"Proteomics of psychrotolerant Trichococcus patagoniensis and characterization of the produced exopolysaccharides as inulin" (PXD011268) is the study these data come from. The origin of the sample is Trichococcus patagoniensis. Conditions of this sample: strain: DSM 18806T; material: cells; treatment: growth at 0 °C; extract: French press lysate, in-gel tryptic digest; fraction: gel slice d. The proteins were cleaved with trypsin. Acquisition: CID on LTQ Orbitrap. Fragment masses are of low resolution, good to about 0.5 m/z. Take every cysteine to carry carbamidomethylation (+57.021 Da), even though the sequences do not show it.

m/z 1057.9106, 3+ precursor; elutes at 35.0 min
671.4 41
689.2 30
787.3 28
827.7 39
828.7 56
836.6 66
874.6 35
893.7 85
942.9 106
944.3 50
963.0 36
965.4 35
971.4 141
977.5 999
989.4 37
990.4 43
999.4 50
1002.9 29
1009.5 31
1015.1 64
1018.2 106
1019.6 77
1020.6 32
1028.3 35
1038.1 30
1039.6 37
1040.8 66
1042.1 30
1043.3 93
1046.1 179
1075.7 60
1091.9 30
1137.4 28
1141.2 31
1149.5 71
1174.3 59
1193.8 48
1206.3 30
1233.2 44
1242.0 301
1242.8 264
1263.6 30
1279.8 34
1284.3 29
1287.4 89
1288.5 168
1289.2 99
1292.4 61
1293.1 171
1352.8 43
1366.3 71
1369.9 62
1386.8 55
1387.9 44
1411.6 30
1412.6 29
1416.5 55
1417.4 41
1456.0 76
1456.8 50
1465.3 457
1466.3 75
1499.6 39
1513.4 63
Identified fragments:
b(6)-H2O: 671.4
b(6): 689.2
y(8): 874.6
b(16)++: 893.7
b(17)++: 942.9
y(27)-H2O+++ or y(9)-H2O: 971.4
y(27)+++: 977.5
y(19)++: 1018.2
y(20)++: 1075.7
b(10): 1137.4
b(21)++: 1149.5
y(22)++: 1193.8
y(23)++: 1242.0
y(24)++: 1293.1
y(25)++: 1366.3
y(13): 1386.8
y(13) M+1: 1387.9
y(27)++: 1465.3
b(28)++: 1513.4
Candidate peptides:
  NKPTFTPHVDTGDYVIVINADKVTLTGKK (very strong, 99%)
PTMs: none | Elemental formula: C143H231N37O44 | Intensity explained: 53% | Bond coverage: 11 of 28 | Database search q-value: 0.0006 | Source protein: Large ribosomal subunit protein uL13 (rplM, A0A2T5IHD5) | Species: Trichococcus patagoniensis | Precursor neutral mass: 3170.710 Da